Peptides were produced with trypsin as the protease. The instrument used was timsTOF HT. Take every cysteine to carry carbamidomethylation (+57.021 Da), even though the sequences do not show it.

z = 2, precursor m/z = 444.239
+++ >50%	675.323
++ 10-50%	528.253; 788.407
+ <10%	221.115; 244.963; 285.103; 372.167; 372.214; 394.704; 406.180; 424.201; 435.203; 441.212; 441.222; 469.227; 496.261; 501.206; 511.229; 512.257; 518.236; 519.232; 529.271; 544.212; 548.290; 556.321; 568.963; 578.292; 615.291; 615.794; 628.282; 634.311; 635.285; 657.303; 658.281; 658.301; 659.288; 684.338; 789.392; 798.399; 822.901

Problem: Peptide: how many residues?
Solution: The peptide is 7 residues long.

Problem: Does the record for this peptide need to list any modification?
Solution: No, nothing to report.

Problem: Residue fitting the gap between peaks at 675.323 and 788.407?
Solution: A gap of 113.084 fits leucine or isoleucine (L/I), residue mass 113.084.

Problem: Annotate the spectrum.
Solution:
441.222 y3 +HER
528.253 y4 +S
675.323 y5 +F
788.407 y6 +I
394.704 y6++
511.229 y4-NH3
658.301 y5-NH3
372.167 internal-FSH

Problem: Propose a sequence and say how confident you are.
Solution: {"VIFSHER": "98%"}

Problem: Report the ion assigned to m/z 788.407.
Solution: m/z 788.407 = y6; the last 6 residues (IFSHER), charge 1+.

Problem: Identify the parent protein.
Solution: asparagine synthase (glutamine-hydrolyzing) (D1632_15275, A0A3M7L844), residues 44 to 50; it is shared, with other genes numbering 1.

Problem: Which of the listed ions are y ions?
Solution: y3, y4, y5 and y6.

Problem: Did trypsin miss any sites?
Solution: Missed sites: 0.